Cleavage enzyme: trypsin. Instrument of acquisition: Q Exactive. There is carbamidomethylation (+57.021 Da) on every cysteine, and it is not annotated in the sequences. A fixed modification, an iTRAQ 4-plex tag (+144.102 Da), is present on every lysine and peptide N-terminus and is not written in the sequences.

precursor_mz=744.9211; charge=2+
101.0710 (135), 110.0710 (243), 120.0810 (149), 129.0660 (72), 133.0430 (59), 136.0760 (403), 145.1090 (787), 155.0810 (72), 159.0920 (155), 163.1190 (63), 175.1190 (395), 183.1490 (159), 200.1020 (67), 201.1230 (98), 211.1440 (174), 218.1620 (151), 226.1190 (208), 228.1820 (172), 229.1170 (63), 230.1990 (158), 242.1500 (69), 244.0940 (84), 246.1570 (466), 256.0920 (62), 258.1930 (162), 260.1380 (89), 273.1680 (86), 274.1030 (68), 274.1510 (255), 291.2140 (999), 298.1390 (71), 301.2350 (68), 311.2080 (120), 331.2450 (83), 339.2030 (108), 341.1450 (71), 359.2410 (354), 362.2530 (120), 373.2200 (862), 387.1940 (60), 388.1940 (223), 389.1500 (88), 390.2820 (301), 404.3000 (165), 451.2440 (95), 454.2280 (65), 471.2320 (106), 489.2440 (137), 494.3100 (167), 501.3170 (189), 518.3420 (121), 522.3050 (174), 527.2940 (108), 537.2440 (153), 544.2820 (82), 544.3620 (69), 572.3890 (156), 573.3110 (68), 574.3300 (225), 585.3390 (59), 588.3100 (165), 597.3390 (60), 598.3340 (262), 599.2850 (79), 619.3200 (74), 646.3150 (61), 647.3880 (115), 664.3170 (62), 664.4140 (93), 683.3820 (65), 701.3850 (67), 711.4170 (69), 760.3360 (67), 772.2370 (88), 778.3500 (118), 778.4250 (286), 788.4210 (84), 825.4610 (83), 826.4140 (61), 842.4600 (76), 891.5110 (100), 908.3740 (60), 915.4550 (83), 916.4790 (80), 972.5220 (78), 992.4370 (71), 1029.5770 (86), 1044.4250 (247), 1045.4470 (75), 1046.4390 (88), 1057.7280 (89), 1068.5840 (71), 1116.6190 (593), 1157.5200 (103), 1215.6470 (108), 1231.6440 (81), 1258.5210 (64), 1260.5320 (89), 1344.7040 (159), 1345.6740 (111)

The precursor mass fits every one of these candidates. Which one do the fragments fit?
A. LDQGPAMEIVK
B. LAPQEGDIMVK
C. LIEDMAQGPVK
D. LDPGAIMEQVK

D, peptide LDPGAIMEQVK. Number of matched b and y ions: 6 for A, 5 for B, 5 for C and 14 for D.

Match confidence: 0.99
Peak labels:
- 101.0710: imm. Q
- 145.1090: tag ion
- 226.1190: int(PGA)
- 230.1990: a(1)
- 242.1500: int(GAI)
- 258.1930: b(1)
- 291.2140: y(1)
- 339.2030: int(PGAI)
- 341.1450: int(DPGA)
- 373.2200: b(2)
- 389.1500: int(MEQ)
- 390.2820: y(2)
- 501.3170: y(3)-17
- 518.3420: y(3)
- 527.2940: b(4)
- 598.3340: b(5)
- 599.2850: int(PGAIME)
- 647.3880: y(4)
- 711.4170: b(6)
- 778.4250: y(5)
- 842.4600: b(7)
- 891.5110: y(6)
- 1116.6190: y(9)
- 1231.6440: y(10)